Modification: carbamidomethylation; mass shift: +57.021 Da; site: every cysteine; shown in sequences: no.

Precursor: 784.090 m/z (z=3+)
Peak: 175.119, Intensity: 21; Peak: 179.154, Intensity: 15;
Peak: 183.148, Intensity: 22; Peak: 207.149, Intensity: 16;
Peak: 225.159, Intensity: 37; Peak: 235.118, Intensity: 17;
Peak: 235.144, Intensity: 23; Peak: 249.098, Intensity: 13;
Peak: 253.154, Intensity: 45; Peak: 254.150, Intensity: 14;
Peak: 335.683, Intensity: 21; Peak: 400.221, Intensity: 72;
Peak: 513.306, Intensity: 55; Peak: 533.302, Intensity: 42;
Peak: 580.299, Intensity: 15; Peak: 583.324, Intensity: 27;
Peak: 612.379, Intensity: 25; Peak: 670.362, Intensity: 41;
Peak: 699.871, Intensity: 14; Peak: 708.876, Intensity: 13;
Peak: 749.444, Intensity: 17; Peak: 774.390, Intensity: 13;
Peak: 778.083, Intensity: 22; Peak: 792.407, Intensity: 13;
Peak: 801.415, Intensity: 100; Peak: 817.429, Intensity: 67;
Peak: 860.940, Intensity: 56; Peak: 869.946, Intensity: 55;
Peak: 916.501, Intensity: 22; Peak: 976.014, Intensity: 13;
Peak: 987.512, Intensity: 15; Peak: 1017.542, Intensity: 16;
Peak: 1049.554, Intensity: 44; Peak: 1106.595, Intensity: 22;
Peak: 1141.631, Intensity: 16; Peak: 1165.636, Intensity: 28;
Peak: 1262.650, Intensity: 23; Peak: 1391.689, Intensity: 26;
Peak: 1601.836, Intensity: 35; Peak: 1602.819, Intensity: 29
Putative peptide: (+42.01)-PLFLVHPIEGSTTVFHSLASR
Confidence in the match: 0.99
Formula: C109H168N28O30
Calculated monoisotopic mass: 2349.2481 Da
Bond coverage: 13 of 20
Protein match: Fatty acid synthase (FASN, P49327)
Location: 2243-2263
Organism: Homo sapiens
Precursor neutral mass: 2349.248 Da
Stretches of unproven order: P1-L2, P7-I8, G10-T12, S17-S20
Peak labels: y1 at 175.119 | a2 at 225.159 | int(HP) at 235.118 | b2-H2O at 235.144 | b2 at 253.154 | y6++ at 335.683 | b3 at 400.221 | b4 at 513.306 | y5 at 533.302 | b5 at 612.379 | y6 at 670.362 | b13-H2O++ at 708.876 | precursor-H2O+++ at 778.083 | y15-H2O++ at 792.407 | y15++ at 801.415 | y7 at 817.429 | y16-H2O++ at 860.940 | y16++ at 869.946 | y8 at 916.501 | y18++ at 976.014 | y9 at 1017.542 | y19++ at 1049.554 | y12 at 1262.650 | y13 at 1391.689 | y15 at 1601.836

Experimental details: The sample was obtained from Homo sapiens. The sample: material: cultured cells; medium: RPMI 1640 with 10% fetal calf serum. The proteins were cleaved with trypsin. Fragmentation technique: HCD.